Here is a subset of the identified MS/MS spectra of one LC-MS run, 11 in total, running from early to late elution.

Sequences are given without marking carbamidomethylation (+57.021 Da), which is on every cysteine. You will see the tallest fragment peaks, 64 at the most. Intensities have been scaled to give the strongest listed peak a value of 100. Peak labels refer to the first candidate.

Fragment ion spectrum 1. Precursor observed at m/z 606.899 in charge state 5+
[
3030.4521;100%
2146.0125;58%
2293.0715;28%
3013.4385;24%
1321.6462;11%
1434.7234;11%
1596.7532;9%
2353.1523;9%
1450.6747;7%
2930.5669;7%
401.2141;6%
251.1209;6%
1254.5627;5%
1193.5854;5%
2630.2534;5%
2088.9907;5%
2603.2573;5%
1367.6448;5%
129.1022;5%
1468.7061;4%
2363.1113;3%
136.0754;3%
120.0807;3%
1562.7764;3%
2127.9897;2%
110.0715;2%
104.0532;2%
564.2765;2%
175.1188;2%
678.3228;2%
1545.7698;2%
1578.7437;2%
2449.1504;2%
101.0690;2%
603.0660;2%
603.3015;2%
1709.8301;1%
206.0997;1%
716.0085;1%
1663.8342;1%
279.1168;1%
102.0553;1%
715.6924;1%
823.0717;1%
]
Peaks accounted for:
175.12,y_1 +R
401.21,y_3 +PE
564.28,y_4 +Y
678.32,y_5 +N
1193.59,y_9
1321.65,y_10 +Q
1434.72,y_11 +L
1562.78,y_12 +Q
1663.83,y_13 +T
1254.56,b_10
1367.64,b_11 +I
1468.71,b_12 +T
1596.75,b_13 +Q
1709.83,b_14 +L
2353.15,b_19
823.07,b_20+++ +N
2630.25,b_21 +Y
1545.77,y_12-NH3
1450.67,b_12-H2O
1578.74,b_13-H2O
603.30,precursor-H2O^5
3030.45,precursor
102.06,Imm-E
110.07,Imm-H
136.08,Imm-Y
Peptide: SGERLCHREEITQLQCRAKNYPER - highly likely

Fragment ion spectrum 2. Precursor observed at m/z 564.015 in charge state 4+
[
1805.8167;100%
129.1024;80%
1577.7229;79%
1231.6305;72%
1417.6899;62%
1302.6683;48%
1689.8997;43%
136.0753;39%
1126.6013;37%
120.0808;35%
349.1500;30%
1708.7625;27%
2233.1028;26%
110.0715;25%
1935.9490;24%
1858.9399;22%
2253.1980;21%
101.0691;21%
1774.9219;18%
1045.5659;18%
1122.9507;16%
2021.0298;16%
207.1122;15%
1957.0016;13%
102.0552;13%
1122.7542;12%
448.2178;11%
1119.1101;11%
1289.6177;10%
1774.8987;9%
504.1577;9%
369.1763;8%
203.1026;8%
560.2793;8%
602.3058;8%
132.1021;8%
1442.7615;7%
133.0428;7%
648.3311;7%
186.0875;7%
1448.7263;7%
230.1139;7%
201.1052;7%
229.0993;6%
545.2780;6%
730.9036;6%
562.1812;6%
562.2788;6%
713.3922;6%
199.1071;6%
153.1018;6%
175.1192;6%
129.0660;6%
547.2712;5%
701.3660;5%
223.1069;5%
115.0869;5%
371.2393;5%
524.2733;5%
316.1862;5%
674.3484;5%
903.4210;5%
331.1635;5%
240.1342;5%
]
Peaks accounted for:
175.12,y_1 +R
1045.57,y_9
1231.63,y_11 +GE
1302.67,y_12 +A
1417.69,y_13 +D
1577.72,y_14 +C
1708.76,y_15 +M
1805.82,y_16 +P
349.15,b_3 +YGQ
448.22,b_4 +V
129.07,int AG
186.09,int GQ
201.11,int PM-CO
229.10,int PM
504.16,int PMCD
101.07,Imm-Q
102.06,Imm-E
133.04,Imm-C(cam)
136.08,Imm-Y
Peptide: YGQVPMCDAGEQCAVRKGAR - highly likely

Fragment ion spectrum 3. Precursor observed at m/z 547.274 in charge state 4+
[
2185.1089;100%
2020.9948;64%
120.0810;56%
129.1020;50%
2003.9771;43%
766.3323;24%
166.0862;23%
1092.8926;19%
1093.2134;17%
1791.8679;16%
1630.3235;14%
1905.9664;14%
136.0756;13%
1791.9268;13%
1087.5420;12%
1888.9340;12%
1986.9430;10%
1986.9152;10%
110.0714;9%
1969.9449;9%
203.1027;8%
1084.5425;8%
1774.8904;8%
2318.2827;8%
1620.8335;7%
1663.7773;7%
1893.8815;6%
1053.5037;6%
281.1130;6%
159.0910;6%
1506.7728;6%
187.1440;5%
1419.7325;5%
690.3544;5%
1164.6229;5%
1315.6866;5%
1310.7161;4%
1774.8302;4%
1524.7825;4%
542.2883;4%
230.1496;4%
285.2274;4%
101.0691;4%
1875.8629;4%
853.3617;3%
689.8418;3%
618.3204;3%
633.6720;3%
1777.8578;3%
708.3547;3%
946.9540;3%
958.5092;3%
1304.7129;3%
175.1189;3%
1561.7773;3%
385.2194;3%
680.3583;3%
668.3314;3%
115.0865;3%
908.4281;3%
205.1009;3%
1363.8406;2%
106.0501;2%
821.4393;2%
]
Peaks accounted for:
166.09,y_1 +F
281.11,y_2 +D
230.15,b_2 +KT
908.43,b_7
1791.93,b_15
1905.97,b_16 +N
2020.99,b_17 +D
1774.89,b_15-NH3
1888.93,b_16-NH3
2003.98,b_17-NH3
120.08,Imm-F
136.08,Imm-Y
Peptide: KTKYEEEINKRTAAENDF - highly likely

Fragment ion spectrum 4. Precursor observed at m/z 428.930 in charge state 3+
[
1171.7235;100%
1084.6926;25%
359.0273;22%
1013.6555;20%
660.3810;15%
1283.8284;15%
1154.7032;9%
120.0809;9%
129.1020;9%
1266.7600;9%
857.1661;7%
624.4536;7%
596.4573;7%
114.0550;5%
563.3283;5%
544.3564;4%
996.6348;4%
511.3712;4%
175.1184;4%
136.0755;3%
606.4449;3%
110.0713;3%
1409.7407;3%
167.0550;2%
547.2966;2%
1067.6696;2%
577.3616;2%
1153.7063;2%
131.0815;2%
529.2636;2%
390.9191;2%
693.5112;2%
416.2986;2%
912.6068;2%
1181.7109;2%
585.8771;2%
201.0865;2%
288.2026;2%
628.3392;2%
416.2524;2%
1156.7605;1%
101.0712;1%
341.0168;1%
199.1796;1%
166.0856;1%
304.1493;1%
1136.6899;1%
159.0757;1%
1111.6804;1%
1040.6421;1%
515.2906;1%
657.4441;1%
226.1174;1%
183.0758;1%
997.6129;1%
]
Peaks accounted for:
175.12,y_1 +R
288.20,y_2 +L
416.30,y_3 +K
544.36,y_4 +Q
657.44,y_5 +I
912.61,y_7 +RV
1013.66,y_8 +T
1084.69,y_9 +A
1171.72,y_10 +S
114.06,b_1 +[Acetyl]-A
201.09,b_2 +S
628.34,b_6
996.63,y_8-NH3
1067.67,y_9-NH3
1153.71,y_10-H2O
1154.70,y_10-NH3
577.36,y_10-H2O++
183.08,b_2-H2O
131.08,int SA-CO
159.08,int SA
101.07,Imm-Q
Peptide: [Acetyl]-ASATRVIQKLR - almost certain

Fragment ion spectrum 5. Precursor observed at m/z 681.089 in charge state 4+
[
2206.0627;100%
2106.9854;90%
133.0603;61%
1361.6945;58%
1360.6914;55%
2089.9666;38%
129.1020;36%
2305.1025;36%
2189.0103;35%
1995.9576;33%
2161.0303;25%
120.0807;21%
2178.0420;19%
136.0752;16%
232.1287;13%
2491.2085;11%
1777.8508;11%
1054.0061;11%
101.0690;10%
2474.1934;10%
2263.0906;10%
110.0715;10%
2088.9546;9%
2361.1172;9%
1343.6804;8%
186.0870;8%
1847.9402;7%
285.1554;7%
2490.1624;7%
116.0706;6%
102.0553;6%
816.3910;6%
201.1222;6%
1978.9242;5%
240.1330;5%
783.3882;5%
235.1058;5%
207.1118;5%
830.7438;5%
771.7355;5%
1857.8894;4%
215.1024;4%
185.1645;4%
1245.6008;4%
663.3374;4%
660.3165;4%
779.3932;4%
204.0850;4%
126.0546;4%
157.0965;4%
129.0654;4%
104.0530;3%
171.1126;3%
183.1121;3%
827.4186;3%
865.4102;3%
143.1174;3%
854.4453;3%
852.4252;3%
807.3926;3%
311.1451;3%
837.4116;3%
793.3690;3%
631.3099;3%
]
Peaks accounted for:
133.06,y_1 +N
232.13,y_2 +V
235.11,b_2 +AY
1777.85,b_14
1978.92,b_16 +SN
660.32,b_16+++
2106.99,b_17 +Q
1054.01,b_17++
2206.06,b_18 +V
2305.10,b_19 +V
2490.16,b_21 +GQ
1245.60,b_21++
830.74,b_21+++
215.10,y_2-NH3
807.39,b_13-NH3++
2088.95,b_17-H2O
2089.97,b_17-NH3
2189.01,b_18-NH3
207.11,a_2
129.10,int VG-CO
157.10,int VG
186.09,int GQ
285.16,int VGQ
101.07,Imm-Q
102.06,Imm-E
104.05,Imm-M
110.07,Imm-H
120.08,Imm-F
136.08,Imm-Y
Peptide: AYLKKNHEEEMKEFSNQVVGQVN - highly likely

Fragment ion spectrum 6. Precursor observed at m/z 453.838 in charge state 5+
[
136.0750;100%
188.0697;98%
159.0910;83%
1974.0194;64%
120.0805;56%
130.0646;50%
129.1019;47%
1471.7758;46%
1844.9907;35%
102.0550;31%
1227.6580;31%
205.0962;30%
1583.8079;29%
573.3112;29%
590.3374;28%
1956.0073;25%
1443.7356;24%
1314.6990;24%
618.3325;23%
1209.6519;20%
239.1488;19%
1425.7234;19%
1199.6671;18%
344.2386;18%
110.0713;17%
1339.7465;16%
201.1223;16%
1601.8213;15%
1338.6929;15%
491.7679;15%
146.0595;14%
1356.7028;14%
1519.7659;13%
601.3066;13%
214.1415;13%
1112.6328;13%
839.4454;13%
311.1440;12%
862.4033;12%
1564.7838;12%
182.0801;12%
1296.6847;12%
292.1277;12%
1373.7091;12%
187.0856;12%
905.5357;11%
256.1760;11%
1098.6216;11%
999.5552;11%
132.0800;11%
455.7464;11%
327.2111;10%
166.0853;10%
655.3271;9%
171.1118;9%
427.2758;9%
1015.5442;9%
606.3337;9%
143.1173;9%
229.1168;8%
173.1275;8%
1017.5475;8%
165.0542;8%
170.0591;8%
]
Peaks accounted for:
205.10,y_1 +W
292.13,y_2 +S
256.18,b_2 +VR
327.21,b_3 +A
618.33,b_5 +QY
862.40,b_7 +ED
1844.99,b_16
1974.02,b_17 +E
187.09,y_1-H2O
239.15,b_2-NH3
120.08,b_2-NH3++
601.31,b_5-NH3
1956.01,b_17-H2O
590.34,a_5
102.06,Imm-E
136.08,Imm-Y
159.09,Imm-W
Peptide: VRAQYEDIARKSKAEVESW - highly likely

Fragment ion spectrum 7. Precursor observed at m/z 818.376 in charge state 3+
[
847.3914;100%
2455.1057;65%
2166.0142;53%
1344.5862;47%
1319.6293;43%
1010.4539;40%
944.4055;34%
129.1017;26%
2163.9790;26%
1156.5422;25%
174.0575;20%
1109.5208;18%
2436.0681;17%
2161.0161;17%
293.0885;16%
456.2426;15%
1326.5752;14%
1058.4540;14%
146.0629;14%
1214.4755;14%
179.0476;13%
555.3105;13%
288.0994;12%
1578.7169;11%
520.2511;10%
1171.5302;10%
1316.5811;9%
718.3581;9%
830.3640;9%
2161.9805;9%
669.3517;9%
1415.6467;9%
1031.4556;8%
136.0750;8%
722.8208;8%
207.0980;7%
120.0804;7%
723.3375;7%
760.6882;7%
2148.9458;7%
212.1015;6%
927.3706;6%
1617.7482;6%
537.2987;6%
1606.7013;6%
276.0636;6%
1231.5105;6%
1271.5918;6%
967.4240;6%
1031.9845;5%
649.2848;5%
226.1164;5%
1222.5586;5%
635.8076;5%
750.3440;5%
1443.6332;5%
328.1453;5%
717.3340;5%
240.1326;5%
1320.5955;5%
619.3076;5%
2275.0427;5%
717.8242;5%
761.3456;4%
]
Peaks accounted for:
179.05,y_1 +C
293.09,y_2 +N
520.25,y_4 +KV
649.28,y_5 +E
750.34,y_6 +T
847.39,y_7 +P
1010.45,y_8 +Y
1109.52,y_9 +V
2166.01,y_18
760.69,y_19+++ +N
174.06,b_1 +[Acetyl]-M
288.10,b_2 +N
1231.51,b_10
1344.59,b_11 +I
1443.63,b_12 +V
1606.70,b_13 +Y
967.42,b_16++ +PTE
2161.02,b_18 +KV
2275.04,b_19 +N
276.06,y_2-NH3
830.36,y_7-NH3
1214.48,b_10-NH3
1326.58,b_11-H2O
146.06,a_1
1578.72,a_13
212.10,int NP
328.15,int PTE
456.24,int PTEK
555.31,int PTEKV
669.35,int PTEKVN
136.08,Imm-Y
Peptide: [Acetyl]-MNPNCARCGKIVYPTEKVNC - almost certain

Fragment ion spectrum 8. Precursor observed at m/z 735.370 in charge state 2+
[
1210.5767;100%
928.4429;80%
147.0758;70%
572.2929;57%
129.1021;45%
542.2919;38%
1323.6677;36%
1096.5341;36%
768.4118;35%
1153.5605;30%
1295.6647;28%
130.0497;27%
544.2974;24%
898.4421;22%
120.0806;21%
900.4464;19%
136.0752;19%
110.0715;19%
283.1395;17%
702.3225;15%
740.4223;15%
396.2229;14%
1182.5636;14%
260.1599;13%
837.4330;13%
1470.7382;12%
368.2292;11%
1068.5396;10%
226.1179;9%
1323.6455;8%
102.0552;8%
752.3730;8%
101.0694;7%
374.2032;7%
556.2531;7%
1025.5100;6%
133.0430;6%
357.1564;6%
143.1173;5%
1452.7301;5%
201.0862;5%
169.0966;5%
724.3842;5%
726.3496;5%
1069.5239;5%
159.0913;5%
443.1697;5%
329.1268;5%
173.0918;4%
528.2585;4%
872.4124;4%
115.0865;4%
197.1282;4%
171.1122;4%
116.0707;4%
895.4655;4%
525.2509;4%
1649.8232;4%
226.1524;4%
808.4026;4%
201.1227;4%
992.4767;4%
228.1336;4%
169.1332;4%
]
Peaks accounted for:
147.08,y_1 +Q
260.16,y_2 +I
374.20,y_4 +GG
542.29,y_6 +PA
702.32,y_7 +C
898.44,y_9 +PV
572.29,b_6
768.41,b_8 +PV
928.44,b_9 +C
1096.53,b_11 +PA
1153.56,b_12 +G
1210.58,b_13 +G
1323.67,b_14 +I
130.05,y_1-NH3
1182.56,y_12-NH3
544.30,a_6
740.42,a_8
900.45,a_9
1068.54,a_11
1295.66,a_14
143.12,int GI-CO
169.10,int PA
169.13,int PV-CO
171.11,int GI
197.13,int PV
226.12,int PAG
228.13,int GGI
283.14,int PAGG
329.13,int CPA
357.16,int PVC
396.22,int PAGGI
525.25,int PVCPA
101.07,Imm-Q
120.08,Imm-F
133.04,Imm-C(cam)
Peptide: RGGPGFPVCPAGGIQ - almost certain

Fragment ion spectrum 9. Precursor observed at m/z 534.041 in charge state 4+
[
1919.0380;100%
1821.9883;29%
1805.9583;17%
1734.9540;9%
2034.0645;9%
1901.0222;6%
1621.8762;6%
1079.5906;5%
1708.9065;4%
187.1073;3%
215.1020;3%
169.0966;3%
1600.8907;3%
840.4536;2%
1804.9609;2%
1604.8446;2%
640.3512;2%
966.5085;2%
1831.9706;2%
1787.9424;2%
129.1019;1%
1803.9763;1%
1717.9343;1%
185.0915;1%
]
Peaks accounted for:
966.51,y_8
1079.59,y_9 +I
1621.88,y_14
1734.95,y_15 +L
1821.99,y_16 +S
1919.04,y_17 +P
640.35,y_17+++
2034.06,y_18 +D
215.10,b_2 +VD
1604.84,y_14-NH3
1717.93,y_15-NH3
1803.98,y_16-H2O
1804.96,y_16-NH3
1901.02,y_17-H2O
187.11,a_2
185.09,int PS
Peptide: VDPSLTVRADITGRYSNRL - highly likely

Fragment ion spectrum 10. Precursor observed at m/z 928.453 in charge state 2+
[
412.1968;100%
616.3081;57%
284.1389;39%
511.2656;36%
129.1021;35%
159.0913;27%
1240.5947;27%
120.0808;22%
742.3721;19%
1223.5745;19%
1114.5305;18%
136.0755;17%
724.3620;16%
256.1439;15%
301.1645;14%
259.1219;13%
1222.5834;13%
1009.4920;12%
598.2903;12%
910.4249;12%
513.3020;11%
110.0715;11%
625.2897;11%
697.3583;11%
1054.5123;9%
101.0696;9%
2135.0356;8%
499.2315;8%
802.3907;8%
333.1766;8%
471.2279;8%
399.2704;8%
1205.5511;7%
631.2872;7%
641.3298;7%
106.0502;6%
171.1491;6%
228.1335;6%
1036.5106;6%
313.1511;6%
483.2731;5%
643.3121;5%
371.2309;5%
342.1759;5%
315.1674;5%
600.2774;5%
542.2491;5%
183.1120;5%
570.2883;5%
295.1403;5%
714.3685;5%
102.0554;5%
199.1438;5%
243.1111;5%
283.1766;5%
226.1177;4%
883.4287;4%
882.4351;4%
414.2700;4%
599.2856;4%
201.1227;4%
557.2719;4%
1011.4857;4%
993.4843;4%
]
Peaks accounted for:
106.05,y_1 +S
333.18,y_3 +QV
616.31,y_5 +PW
802.39,y_6 +W
1114.53,y_9 +PNT
199.14,b_2 +VV
570.29,b_6
641.33,b_7 +A
742.37,b_8 +T
1054.51,b_11 +PNT
1240.59,b_12 +W
315.17,y_3-H2O
599.29,y_5-NH3
724.36,b_8-H2O
1036.51,b_11-H2O
1222.58,b_12-H2O
1223.57,b_12-NH3
171.15,a_2
295.14,int TPN-H2O
313.15,int TPN
342.18,int VGGQ
412.20,int PWQ
499.23,int PNTW
511.27,int PWQV
101.07,Imm-Q
102.06,Imm-E
159.09,Imm-W
Peptide: VVGGQEATPNTWPWQVS - almost certain

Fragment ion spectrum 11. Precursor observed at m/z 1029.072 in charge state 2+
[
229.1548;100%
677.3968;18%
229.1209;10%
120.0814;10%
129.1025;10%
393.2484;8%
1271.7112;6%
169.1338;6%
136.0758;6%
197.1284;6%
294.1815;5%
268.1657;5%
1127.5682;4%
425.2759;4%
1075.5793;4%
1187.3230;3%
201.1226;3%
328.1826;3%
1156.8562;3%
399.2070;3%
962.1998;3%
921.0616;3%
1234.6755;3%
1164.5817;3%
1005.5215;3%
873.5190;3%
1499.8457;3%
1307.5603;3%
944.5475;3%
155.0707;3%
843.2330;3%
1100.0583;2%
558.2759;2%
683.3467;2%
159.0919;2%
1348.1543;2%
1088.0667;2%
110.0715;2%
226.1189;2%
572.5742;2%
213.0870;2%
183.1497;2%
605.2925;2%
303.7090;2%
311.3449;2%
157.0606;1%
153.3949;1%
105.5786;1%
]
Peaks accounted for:
229.15,y_2 +PL
425.28,y_4 +PV
1499.85,y_15
229.12,b_2 +DL
328.18,b_3 +V
558.28,b_5 +ET
1234.68,b_12
201.12,a_2
169.13,int PV-CO
197.13,int PV
268.17,int PVA
294.18,int PPV
393.25,int PPVV
399.21,int PVAM
Peptide: DLVETPPVVGNLPVAMPVPL - highly likely

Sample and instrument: Source species: Mus musculus. Sample details: extract: 80% acetonitrile supernatant, HLB solid phase extraction, reduced and alkylated peptides. Sample preparation did not include digestion with a protease. Instrument for these spectra: Q Exactive.